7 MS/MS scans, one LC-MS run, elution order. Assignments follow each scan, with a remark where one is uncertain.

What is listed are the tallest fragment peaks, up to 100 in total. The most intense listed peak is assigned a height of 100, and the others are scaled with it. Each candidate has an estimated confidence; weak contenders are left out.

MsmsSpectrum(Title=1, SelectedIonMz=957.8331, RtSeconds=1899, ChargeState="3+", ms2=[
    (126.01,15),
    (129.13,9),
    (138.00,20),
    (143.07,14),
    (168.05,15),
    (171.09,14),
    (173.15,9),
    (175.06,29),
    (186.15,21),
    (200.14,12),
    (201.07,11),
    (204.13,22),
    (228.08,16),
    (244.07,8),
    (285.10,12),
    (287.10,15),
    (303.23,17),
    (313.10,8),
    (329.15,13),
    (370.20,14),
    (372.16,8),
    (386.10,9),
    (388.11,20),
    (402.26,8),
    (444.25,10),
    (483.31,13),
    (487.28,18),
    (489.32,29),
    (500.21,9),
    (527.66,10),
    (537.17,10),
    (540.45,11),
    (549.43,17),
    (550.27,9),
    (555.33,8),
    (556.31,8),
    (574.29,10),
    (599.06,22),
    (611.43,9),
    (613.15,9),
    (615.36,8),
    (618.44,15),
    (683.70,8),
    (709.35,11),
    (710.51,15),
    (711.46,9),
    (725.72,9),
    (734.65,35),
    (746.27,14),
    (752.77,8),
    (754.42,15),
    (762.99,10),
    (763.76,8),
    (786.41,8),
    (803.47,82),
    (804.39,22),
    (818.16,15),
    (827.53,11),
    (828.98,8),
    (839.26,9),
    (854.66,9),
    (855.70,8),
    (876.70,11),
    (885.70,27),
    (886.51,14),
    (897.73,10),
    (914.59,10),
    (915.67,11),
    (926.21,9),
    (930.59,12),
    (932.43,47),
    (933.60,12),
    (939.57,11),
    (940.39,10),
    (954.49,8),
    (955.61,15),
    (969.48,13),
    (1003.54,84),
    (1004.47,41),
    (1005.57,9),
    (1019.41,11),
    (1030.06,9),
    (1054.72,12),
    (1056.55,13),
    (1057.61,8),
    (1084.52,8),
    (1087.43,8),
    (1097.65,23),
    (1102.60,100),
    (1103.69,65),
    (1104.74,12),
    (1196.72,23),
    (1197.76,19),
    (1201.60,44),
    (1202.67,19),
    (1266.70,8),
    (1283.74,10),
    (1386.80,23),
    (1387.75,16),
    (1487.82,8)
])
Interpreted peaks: 175.06 = y1 +R | 303.23 = y2 +Q | 402.26 = y3 +V | 489.32 = y4 +S | 618.44 = y5 +E | 803.47 = y7 +GQ | 932.43 = y8 +E | 1003.54 = y9 +A | 1102.60 = y10 +V | 1201.60 = y11 +V | 1386.80 = y13 +GQ | 1487.82 = y14 +T | 143.07 = b1 +(+43.01)-V | 244.07 = b2 +T | 487.28 = b5 +SGV | 615.36 = b6 +K | 1097.65 = b11 | 549.43 = b11^2+ | 1196.72 = b12 +V | 599.06 = b12^2+ | 1283.74 = b13 +S | 885.70 = b18^2+ | 370.20 = b4-H2O | 1266.70 = b13-NH3 | 734.65 = b15-H2O^2+ | 762.99 = b16-H2O^2+ | 926.21 = b19-H2O^2+ | 1054.72 = b22-H2O^2+ | 804.39 = y7 isotope | 933.60 = y8 isotope | 1004.47 = y9 isotope | 1103.69 = y10 isotope | 1197.76 = b12 isotope | 1202.67 = y11 isotope | 1387.75 = y13 isotope
Peptide candidates:
1. (+43.01)-VTSGVKPSGLQVSTTGQVVAEGQESVQR	75%

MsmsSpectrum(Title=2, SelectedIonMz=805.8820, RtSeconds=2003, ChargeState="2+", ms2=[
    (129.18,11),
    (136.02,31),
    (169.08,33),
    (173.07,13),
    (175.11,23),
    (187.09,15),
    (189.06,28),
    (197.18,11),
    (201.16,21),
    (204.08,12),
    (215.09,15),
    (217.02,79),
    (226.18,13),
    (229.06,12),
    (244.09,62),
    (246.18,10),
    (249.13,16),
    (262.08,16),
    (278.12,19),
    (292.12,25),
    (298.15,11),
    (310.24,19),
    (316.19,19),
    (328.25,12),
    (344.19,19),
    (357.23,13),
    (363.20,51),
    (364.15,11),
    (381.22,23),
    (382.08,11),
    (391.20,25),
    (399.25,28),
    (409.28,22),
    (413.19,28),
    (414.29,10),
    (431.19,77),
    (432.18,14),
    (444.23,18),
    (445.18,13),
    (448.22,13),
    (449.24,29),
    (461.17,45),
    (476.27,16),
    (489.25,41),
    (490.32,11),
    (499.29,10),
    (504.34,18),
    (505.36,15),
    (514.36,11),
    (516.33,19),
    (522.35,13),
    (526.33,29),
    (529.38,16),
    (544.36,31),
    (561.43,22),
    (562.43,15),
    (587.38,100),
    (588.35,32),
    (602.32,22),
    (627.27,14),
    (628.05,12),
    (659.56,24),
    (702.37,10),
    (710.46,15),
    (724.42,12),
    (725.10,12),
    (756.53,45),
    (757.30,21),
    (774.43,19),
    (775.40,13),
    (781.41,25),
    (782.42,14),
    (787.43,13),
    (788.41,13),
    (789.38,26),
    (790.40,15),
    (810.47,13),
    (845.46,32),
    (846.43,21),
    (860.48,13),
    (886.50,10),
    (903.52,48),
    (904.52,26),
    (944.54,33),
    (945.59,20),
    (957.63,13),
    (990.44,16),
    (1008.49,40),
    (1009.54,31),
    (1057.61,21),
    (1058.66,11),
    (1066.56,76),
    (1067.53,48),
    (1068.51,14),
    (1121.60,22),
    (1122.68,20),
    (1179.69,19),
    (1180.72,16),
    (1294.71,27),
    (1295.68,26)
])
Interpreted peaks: 175.11 = y1 +R | 278.12 = y2 +C | 490.32 = y4 +LV | 587.38 = y5 +P | 702.37 = y6 +D | 789.38 = y7 +S | 903.52 = y8 +N | 1066.56 = y9 +Y | 1179.69 = y10 +L | 1294.71 = y11 +D | 217.02 = b2 +SE | 316.19 = b3 +V | 431.19 = b4 +D | 544.36 = b5 +L | 886.50 = y8-NH3 | 298.15 = b3-H2O | 413.19 = b4-H2O | 526.33 = b5-H2O | 189.06 = a2 | 516.33 = a5 | 136.02 = imm. Y | 414.29 = b4-H2O isotope | 432.18 = b4 isotope | 588.35 = y5 isotope | 790.40 = y7 isotope | 904.52 = y8 isotope | 1067.53 = y9 isotope | 1180.72 = y10 isotope | 1295.68 = y11 isotope
Peptide candidates:
1. SEVDLYNSDPLVCR via the M+1 peak	99%
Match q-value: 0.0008

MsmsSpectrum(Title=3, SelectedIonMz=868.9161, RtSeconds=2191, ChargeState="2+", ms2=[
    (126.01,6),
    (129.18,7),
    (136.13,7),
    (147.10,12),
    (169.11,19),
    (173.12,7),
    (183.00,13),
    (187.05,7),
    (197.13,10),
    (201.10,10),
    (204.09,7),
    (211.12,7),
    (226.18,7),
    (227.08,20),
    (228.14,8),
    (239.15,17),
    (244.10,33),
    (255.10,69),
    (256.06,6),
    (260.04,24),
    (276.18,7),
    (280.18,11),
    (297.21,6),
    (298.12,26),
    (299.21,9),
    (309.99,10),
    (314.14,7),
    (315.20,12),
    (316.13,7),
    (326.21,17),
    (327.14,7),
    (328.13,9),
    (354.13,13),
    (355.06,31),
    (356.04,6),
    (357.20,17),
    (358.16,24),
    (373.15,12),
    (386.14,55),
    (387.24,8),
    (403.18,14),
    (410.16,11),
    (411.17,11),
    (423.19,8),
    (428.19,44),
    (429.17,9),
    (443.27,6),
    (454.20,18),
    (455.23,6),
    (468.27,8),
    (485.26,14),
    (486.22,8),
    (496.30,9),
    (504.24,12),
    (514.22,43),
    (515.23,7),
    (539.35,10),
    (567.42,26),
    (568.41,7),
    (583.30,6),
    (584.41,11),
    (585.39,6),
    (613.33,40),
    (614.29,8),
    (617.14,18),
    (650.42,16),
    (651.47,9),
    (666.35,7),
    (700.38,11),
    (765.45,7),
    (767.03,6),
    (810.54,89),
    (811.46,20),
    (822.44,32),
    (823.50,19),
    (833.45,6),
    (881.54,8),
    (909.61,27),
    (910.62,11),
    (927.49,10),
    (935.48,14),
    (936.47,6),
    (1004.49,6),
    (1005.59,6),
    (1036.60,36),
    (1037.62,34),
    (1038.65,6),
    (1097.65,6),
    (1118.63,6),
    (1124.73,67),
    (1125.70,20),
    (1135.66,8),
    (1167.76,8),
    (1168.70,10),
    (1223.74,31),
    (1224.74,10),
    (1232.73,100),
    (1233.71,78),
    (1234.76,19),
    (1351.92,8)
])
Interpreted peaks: 147.10 = y1 +K | 276.18 = y2 +E | 423.19 = y3 +F | 650.42 = y6 +GGL | 765.45 = y7 +D | 822.44 = y8 +G | 935.48 = y9 +I | 468.27 = y9^2+ | 1036.60 = y10 +T | 1135.66 = y11 +V | 1232.73 = y12 +P | 617.14 = y12^2+ | 201.10 = b2 +EA | 373.15 = b4 +DG | 504.24 = b5 +M | 700.38 = b7 +PV | 129.18 = y1-H2O | 1118.63 = y11-NH3 | 183.00 = b2-H2O | 298.12 = b3-H2O | 355.06 = b4-H2O | 583.30 = b6-H2O | 173.12 = a2 | 356.04 = b4-H2O isotope | 651.47 = y6 isotope | 823.50 = y8 isotope | 936.47 = y9 isotope | 1233.71 = y12 isotope
Peptide candidates:
1. EADGMPVTIGDGGLFEK via the M+1 peak	99%
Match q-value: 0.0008

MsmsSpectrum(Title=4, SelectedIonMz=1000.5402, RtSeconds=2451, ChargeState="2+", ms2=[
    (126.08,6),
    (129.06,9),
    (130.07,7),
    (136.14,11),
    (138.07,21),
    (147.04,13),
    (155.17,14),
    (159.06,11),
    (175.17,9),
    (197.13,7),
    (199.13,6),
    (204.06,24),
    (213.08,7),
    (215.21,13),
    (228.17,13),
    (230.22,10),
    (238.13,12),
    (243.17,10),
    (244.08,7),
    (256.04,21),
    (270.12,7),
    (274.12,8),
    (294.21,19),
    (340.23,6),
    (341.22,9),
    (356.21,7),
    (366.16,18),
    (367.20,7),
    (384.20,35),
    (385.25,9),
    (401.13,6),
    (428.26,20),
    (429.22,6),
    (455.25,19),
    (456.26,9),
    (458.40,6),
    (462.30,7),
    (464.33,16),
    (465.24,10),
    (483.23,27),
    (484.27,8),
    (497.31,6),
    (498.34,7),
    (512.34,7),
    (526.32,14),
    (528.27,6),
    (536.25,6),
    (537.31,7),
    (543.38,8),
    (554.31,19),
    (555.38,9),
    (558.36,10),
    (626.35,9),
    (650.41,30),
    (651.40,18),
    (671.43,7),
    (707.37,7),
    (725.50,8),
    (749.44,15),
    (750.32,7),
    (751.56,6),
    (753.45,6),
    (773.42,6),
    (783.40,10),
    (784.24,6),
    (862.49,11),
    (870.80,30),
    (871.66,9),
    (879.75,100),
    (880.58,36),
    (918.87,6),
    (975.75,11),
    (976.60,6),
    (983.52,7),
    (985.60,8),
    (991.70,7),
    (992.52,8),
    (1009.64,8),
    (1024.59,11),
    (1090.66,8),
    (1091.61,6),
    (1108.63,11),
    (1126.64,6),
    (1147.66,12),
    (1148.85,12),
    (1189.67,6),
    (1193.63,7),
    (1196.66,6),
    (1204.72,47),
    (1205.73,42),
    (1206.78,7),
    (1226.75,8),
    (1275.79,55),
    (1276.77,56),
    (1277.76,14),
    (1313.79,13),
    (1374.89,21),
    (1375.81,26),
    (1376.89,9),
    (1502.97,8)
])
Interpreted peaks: 147.04 = y1 +K | 294.21 = y2 +F | 464.33 = y4 +GI | 650.41 = y6 +GE | 749.44 = y7 +V | 862.49 = y8 +L | 975.75 = y9 +L | 1090.66 = y10 +D | 1147.66 = y11 +G | 1204.72 = y12 +G | 1275.79 = y13 +A | 1374.89 = y14 +V | 1502.97 = y15 +Q | 879.75 = y18^2+ +PGT | 243.17 = b2 +EL | 340.23 = b3 +P | 498.34 = b5 +GT | 626.35 = b6 +Q | 725.50 = b7 +V | 129.06 = y1-H2O | 870.80 = y18-H2O^2+ | 707.37 = b7-H2O | 215.21 = a2 | 991.70 = precursor-H2O^2+ | 750.32 = y7 isotope | 976.60 = y9 isotope | 1091.61 = y10 isotope | 1205.73 = y12 isotope
Peptide candidates:
1. ELPGTQVAGGDLLVGEGIFK	99%
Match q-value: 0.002

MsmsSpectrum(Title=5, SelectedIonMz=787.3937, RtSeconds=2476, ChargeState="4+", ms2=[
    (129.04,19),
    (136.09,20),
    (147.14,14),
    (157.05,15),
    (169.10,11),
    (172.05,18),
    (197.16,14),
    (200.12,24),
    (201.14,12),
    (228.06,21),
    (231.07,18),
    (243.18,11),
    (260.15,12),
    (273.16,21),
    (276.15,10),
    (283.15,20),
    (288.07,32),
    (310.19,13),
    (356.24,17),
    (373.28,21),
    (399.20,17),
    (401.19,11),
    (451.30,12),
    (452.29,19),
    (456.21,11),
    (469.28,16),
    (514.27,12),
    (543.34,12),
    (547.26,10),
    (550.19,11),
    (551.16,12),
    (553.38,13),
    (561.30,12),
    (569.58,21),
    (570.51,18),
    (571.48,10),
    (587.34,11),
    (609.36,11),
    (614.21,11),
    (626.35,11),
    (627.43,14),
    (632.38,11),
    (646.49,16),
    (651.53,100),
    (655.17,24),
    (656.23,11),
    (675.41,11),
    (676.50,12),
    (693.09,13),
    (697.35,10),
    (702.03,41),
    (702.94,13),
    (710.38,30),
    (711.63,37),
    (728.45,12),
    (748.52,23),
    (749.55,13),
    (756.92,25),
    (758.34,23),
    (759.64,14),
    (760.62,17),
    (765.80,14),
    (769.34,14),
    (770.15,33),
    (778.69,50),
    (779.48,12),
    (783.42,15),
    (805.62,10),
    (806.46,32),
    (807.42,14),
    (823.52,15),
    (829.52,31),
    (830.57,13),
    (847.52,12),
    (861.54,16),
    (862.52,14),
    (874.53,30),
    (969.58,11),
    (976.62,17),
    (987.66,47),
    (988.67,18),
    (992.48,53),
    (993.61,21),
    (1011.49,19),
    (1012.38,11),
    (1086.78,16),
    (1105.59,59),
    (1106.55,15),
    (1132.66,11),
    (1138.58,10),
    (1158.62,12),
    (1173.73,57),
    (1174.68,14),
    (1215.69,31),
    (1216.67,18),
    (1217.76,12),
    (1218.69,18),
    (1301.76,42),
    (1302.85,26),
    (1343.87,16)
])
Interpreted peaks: 147.14 = y1 +K | 609.36 = y5 | 710.38 = y6 +T | 823.52 = y7 +L | 1011.49 = y9 +ST | 1158.62 = y10 +F | 1215.69 = y11 +G | 806.46 = y15^2+ | 276.15 = b2 +FQ | 783.42 = b6 | 1138.58 = b9 +LQN | 626.35 = b10^2+ +L | 711.63 = b12^2+ +GI | 655.17 = b11^2+ or b5 | 1012.38 = y9 isotope | 1216.67 = y11 isotope
Peptide candidates:
1. FQEHLQLQNLGINPAN(+0.98)IGFSTLTMESDK	55%
2. FQEHLQLQNLGIN(+0.98)PANIGFSTLTMESDK	25%
3. FQEHLQLQNLGINPANIGFSTLTMESDK via the M+1 peak	10%

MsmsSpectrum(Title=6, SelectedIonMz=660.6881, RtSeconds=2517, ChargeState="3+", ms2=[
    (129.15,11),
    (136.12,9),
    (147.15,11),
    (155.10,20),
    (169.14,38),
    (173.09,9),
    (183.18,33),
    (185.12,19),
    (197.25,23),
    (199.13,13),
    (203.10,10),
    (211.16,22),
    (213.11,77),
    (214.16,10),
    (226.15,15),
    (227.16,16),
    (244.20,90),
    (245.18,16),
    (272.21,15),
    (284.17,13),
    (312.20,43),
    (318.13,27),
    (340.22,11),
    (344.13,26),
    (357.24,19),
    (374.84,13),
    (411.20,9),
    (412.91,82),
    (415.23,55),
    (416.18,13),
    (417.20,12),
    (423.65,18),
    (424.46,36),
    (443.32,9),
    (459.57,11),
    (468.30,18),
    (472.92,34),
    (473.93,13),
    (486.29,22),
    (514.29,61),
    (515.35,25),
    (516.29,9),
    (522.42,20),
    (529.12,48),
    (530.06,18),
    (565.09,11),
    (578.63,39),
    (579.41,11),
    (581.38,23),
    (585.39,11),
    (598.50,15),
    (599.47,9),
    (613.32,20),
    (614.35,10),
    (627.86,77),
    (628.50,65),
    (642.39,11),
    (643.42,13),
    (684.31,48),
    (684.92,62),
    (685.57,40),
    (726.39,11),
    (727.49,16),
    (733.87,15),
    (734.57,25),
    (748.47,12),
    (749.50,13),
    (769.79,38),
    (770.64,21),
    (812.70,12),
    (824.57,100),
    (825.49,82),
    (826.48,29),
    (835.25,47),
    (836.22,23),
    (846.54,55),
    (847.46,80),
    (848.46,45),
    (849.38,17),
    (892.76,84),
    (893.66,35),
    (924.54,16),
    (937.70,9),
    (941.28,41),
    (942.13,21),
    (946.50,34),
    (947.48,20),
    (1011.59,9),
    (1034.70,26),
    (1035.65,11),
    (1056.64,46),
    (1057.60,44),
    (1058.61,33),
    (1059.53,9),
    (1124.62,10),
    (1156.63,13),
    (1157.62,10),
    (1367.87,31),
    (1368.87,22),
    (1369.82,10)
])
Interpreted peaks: 147.15 = y1 +K | 244.20 = y2 +P | 357.24 = y3 +L | 598.50 = y5 +LQ | 727.49 = y6 +E | 824.57 = y7 +P | 412.91 = y7^2+ | 937.70 = y8 +L | 1034.70 = y9 +P | 1367.87 = y12 +PD(+21.98)V | 684.31 = y12^2+ | 733.87 = y13^2+ +V | 769.79 = y14^2+ +A | 835.25 = y15^2+ +M | 892.76 = y16^2+ +D | 941.28 = y17^2+ +P | 197.25 = b2 +VP | 312.20 = b3 +D | 443.32 = b4 +M | 514.29 = b5 +A | 613.32 = b6 +V | 847.46 = b8 +PD(+21.98) | 946.50 = b9 +V | 522.42 = b10^2+ +P | 1156.63 = b11 +L | 748.47 = b14^2+ +PEL | 812.70 = b15^2+ +Q | 129.15 = y1-H2O | 226.15 = y2-H2O | 227.16 = y2-NH3 | 340.22 = y3-NH3 | 468.30 = y4-NH3 | 581.38 = y5-NH3 | 169.14 = a2 | 284.17 = a3 | 486.29 = a5 | 585.39 = a6 | 515.35 = b5 isotope | 614.35 = b6 isotope | 848.46 = b8 isotope | 947.48 = b9 isotope | 1035.65 = y9 isotope | 1157.62 = b11 isotope | 1368.87 = y12 isotope
Peptide candidates:
1. VPDMAVPDVPLPELQLPK plus a sodium ion in place of a proton (+21.982 Da), site not determined	90%

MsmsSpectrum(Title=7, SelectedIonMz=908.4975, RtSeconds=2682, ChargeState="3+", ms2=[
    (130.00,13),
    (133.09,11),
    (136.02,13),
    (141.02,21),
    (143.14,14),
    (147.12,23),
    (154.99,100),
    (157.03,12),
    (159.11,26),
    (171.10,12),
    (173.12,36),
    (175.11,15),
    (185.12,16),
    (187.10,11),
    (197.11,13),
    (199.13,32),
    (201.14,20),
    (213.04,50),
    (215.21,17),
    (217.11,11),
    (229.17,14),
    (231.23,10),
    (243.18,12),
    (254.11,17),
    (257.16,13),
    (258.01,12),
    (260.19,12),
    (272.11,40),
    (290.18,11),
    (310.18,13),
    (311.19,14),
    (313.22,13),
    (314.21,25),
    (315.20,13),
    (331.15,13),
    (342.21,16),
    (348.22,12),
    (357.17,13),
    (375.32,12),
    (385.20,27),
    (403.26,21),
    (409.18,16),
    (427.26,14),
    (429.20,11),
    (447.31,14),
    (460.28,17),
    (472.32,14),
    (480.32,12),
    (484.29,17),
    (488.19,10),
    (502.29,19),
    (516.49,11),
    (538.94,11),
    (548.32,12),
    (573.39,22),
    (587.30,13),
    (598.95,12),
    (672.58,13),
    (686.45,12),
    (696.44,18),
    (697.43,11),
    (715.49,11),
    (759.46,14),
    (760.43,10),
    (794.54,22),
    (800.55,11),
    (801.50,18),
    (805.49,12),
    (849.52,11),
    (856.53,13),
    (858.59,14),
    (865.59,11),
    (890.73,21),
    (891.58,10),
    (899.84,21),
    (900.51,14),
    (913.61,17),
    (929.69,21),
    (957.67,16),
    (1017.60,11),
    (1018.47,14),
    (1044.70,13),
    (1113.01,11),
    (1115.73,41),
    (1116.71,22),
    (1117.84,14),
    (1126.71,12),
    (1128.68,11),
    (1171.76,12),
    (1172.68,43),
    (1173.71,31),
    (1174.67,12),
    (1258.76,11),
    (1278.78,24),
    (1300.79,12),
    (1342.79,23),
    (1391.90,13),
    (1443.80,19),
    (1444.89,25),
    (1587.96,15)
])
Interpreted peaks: 147.12 = y1 +K | 260.19 = y2 +I | 331.15 = y3 +A | 460.28 = y4 +E | 573.39 = y5 +L | 801.50 = y7 +EV | 929.69 = y8 +Q | 1115.73 = y9 +W | 1172.68 = y10 +G | 1342.79 = y12 +GL | 1443.80 = y13 +T | 290.18 = b3 +STT | 403.26 = b4 +I | 502.29 = b5 +V | 686.45 = b7 +IA | 849.52 = b8 +Y | 243.18 = y2-NH3 | 313.22 = y3-H2O | 314.21 = y3-NH3 | 171.10 = b2-H2O | 272.11 = b3-H2O | 385.20 = b4-H2O | 484.29 = b5-H2O | 136.02 = imm. Y | 159.11 = imm. W | 1116.71 = y9 isotope | 1173.71 = y10 isotope
Peptide candidates:
1. STTIVIAYVMTVTGLGWQEVLEAIK via the M+1 peak	99%
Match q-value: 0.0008

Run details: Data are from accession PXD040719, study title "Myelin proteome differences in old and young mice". Sample species: Mus musculus. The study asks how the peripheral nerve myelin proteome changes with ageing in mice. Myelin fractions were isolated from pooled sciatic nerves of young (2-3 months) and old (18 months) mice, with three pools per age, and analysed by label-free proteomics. Sample details: strain: C57BL/6J; material: sciatic nerve myelin fraction (pooled nerves); extract: myelin isolated by sucrose gradient ultracentrifugation. The digesting enzyme was trypsin. Which instrument and fragmentation? Orbitrap Fusion Lumos and HCD. MS2 resolution: low (0.5 m/z tolerance).